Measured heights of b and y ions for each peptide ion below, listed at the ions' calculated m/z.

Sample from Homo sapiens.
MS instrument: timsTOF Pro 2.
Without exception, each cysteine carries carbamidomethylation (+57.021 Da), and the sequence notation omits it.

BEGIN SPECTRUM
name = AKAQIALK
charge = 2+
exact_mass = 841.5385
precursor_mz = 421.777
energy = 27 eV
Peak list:
260.197 / 82.4 [y2+]
331.234 / 62.4 [y3+]
399.235 / 41.2 [b4+]
444.318 / 70.6 [y4+]
512.319 / 49.4 [b5+]
572.377 / 27.1 [y5+]
643.414 / 100.0 [y6+]
END SPECTRUM

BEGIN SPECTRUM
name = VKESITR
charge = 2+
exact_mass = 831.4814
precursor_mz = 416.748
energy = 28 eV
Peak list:
228.171 / 5.7 [b2+]
276.167 / 3.5 [y2+]
357.213 / 12.5 [b3+]
389.251 / 11.0 [y3+]
476.283 / 59.6 [y4+]
557.329 / 1.4 [b5+]
605.325 / 100.0 [y5+]
733.420 / 14.8 [y6+]
END SPECTRUM

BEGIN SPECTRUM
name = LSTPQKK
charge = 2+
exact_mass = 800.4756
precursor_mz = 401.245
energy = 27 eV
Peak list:
403.266 / 8.3 [y3+]
500.319 / 100.0 [y4+]
527.282 / 11.9 [b5+]
601.367 / 16.1 [y5+]
655.377 / 42.5 [b6+]
688.399 / 33.7 [y6+]
END SPECTRUM

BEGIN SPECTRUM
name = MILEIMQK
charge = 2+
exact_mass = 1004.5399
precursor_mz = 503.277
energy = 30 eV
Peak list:
275.171 / 51.7 [y2+]
358.216 / 9.5 [b3+]
406.212 / 66.4 [y3+]
487.258 / 76.7 [b4+]
519.296 / 93.9 [y4+]
600.343 / 35.4 [b5+]
648.339 / 100.0 [y5+]
761.423 / 73.3 [y6+]
874.507 / 8.6 [y7+]
END SPECTRUM

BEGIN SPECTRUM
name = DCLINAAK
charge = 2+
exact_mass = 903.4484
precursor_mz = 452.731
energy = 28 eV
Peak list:
218.150 / 47.8 [y2+]
276.065 / 54.9 [b2+]
289.187 / 74.8 [y3+]
389.149 / 27.0 [b3+]
403.230 / 82.9 [y4+]
516.314 / 30.6 [y5+]
629.398 / 100.0 [y6+]
687.313 / 54.9 [b6+]
789.429 / 41.4 [y7+]
END SPECTRUM

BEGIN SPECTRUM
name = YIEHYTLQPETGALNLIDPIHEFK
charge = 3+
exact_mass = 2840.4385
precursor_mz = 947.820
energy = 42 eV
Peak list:
385.713 / 40.0 [y6++]
499.769 / 42.4 [y8++]
524.759 / 75.3 [b8++]
556.311 / 58.8 [y9++]
706.320 / 49.4 [b5+]
770.420 / 11.8 [y6+]
885.446 / 12.9 [y7+]
897.475 / 31.8 [y16++]
922.465 / 70.6 [b16++]
998.531 / 100.0 [y8+]
1048.510 / 28.2 [b8+]
1111.615 / 52.9 [y9+]
1218.632 / 14.1 [y21++]
1225.658 / 61.2 [y10+]
1338.742 / 23.5 [y11+]
1339.695 / 31.8 [y23++]
1375.653 / 27.1 [b11+]
1432.674 / 44.7 [b12+]
END SPECTRUM

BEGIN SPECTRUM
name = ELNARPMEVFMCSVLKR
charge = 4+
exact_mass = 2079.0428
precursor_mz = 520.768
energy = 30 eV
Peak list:
303.214 / 46.6 [y2+]
416.298 / 32.9 [y3+]
447.238 / 100.0 [y7++]
515.366 / 28.8 [y4+]
602.398 / 58.9 [y5+]
762.429 / 87.7 [y6+]
893.470 / 89.1 [y7+]
941.451 / 34.3 [b8+]
1040.519 / 15.1 [b9+]
1040.538 / 64.4 [y8+]
END SPECTRUM

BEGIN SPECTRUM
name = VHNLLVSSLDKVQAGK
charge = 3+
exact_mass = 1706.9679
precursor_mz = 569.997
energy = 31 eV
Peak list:
237.135 / 28.6 [b2+]
425.743 / 100.0 [b8++]
464.262 / 43.9 [b4+]
516.788 / 74.7 [y10++]
630.393 / 15.4 [y6+]
653.380 / 56.1 [b12++]
END SPECTRUM

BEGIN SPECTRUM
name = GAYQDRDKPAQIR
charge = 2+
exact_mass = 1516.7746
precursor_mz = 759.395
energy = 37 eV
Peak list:
584.352 / 58.4 [y5+]
691.316 / 52.0 [b6+]
712.446 / 68.8 [y6+]
806.343 / 100.0 [b7+]
827.473 / 13.0 [y7+]
934.438 / 44.2 [b8+]
END SPECTRUM

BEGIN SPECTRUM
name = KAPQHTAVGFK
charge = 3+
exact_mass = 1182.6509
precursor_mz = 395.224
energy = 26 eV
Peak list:
351.203 / 92.3 [y3+]
450.271 / 26.9 [y4+]
528.285 / 100.0 [y10++]
622.356 / 75.6 [y6+]
663.357 / 12.8 [b6+]
759.415 / 52.6 [y7+]
END SPECTRUM

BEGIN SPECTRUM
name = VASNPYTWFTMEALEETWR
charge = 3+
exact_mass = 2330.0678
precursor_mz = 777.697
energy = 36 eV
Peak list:
361.198 / 71.0 [y2+]
372.188 / 65.2 [b4+]
462.246 / 100.0 [y3+]
591.289 / 81.2 [y4+]
632.304 / 65.2 [b6+]
720.331 / 56.5 [y5+]
733.352 / 15.9 [b7+]
833.415 / 47.8 [y6+]
904.452 / 30.4 [y7+]
919.431 / 63.8 [b8+]
1033.495 / 14.5 [y8+]
1066.499 / 31.9 [b9+]
1164.535 / 14.5 [y9+]
1265.583 / 14.5 [y10+]
1412.651 / 68.1 [y11+]
END SPECTRUM

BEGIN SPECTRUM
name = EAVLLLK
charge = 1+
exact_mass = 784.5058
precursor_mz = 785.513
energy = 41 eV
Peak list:
300.155 / 100.0 [b3+]
373.281 / 38.8 [y3+]
413.239 / 82.2 [b4+]
486.365 / 45.2 [y4+]
526.324 / 43.3 [b5+]
585.433 / 56.7 [y5+]
639.408 / 44.6 [b6+]
656.471 / 29.9 [y6+]
END SPECTRUM

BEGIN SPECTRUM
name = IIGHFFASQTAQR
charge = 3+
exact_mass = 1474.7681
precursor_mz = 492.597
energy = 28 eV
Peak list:
374.215 / 100.0 [y3+]
475.262 / 69.2 [y4+]
568.324 / 54.9 [b5+]
587.306 / 47.2 [b11++]
603.321 / 37.4 [y5+]
681.849 / 11.0 [y12++]
690.353 / 30.8 [y6+]
715.393 / 26.4 [b6+]
761.390 / 59.3 [y7+]
908.458 / 28.6 [y8+]
1055.527 / 11.0 [y9+]
END SPECTRUM